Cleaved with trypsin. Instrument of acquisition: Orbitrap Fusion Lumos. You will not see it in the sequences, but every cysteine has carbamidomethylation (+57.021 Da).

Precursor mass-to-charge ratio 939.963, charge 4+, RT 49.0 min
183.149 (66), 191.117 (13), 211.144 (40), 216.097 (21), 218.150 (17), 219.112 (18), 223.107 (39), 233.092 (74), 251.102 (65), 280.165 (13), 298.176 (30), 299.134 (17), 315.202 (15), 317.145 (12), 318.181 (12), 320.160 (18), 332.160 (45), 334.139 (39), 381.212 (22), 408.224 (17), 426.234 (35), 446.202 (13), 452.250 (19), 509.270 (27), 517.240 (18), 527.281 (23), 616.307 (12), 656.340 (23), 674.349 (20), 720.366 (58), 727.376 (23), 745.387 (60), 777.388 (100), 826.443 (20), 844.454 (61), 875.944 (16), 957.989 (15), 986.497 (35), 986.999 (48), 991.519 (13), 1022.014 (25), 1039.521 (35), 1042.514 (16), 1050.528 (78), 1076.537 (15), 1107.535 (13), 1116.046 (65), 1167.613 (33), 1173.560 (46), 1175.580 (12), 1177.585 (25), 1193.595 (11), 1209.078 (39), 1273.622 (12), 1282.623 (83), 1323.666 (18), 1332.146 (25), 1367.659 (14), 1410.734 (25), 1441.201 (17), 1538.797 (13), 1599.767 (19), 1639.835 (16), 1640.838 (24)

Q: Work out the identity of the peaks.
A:
  218.15 y2
  381.21 y3
  452.25 y4
  720.37 y7
  777.39 y8
  1039.52 y10
  1167.61 y11
  1410.73 y13
  1538.80 y14
  1639.84 y15
  957.99 y17^2
  986.50 y18^2
  1022.01 y19^2
  1050.53 y20^2
  1116.05 y21^2
  1173.56 y22^2
  1209.08 y23^2
  1332.15 y25^2
  1367.66 y26^2
  1441.20 y27^2
  251.10 b2
  875.94 y16-NH3^2
  1107.54 y21-NH3^2
  233.09 b2-H2O
  332.16 b3-H2O
  1076.54 b10-H2O
  1323.67 b12-NH3
  223.11 a2
  183.15 PL-CO internal
  191.12 FA-CO internal
  211.14 PL internal
  216.10 SQ internal
  219.11 FA internal
  280.17 PLS-H2O internal
  298.18 PLS internal
  299.13 SQT-H2O internal
  317.15 SQT internal
  318.18 FAV internal
  320.16 TFA internal
  334.14 FAD internal
  426.23 PLSQ internal
  527.28 PLSQT internal
  674.35 PLSQTF internal
  987.00 y18^2 M+1
  1640.84 y15 M+1

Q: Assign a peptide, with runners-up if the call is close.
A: YSVPLSQTFAVFADMGAGFQTQKDKVYGPGNAYAK
ID confidence: 99%

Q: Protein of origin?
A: Outer membrane protein beta-barrel domain-containing protein (Fjoh_1517, A5FJR6), residues 96 to 130.

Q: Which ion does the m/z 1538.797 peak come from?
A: That peak, m/z 1538.797, is y14: the last 14 residues (QKDKVYGPGNAYAK), charge 1+.